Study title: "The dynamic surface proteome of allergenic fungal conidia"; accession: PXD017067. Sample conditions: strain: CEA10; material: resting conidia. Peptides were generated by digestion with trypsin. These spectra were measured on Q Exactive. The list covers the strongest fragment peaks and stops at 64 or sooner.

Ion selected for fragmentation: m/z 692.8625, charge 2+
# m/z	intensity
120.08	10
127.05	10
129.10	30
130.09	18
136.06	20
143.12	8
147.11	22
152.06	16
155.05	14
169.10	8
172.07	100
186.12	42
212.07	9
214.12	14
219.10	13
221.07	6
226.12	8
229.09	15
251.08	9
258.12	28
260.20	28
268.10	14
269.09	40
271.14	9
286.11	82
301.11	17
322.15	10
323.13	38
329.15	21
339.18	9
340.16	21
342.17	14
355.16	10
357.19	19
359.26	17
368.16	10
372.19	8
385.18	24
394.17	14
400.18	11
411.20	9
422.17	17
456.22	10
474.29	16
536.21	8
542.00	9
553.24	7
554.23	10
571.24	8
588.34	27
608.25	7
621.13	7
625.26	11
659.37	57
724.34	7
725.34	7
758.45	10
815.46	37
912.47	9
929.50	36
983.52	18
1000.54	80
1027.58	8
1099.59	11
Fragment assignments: 129.10 is y(1)-18; 130.09 is y(1)-17; 147.11 is y(1); 155.05 is b(2)-17; 172.07 is b(2); 186.12 is int NV-28; 214.12 is int NV; 229.09 is int NN; 258.12 is a(3); 260.20 is y(2); 268.10 is b(3)-18; 269.09 is b(3)-17; 271.14 is int NGV; 286.11 is b(3); 301.11 is int AND; 329.15 is int NDV; 342.17 is int VANG; 357.19 is a(4); 359.26 is y(3); 368.16 is b(4)-17; 385.18 is b(4); 400.18 is int VAND; 456.22 is b(5); 474.29 is y(4); 588.34 is y(5); 659.37 is y(6); 758.45 is y(7); 815.46 is y(8); 912.47 is y(9)-17; 929.50 is y(9); 983.52 is y(10)-17; 1000.54 is y(10)
Interpretation: GNNVANGVANDVLK
Posterior probability: 0.99
Modifications: none
Monoisotopic mass: 1383.7106 Da
Precursor error: -0.1 ppm
Matched intensity: 72%
Bond coverage: 12 of 13
Protein match: Uncharacterized protein (AFUA_4G09310, Q4WPH8)
Protein positions: 183-196
Observed mass: 1383.710 Da
Order not shown by the fragments: G1-N2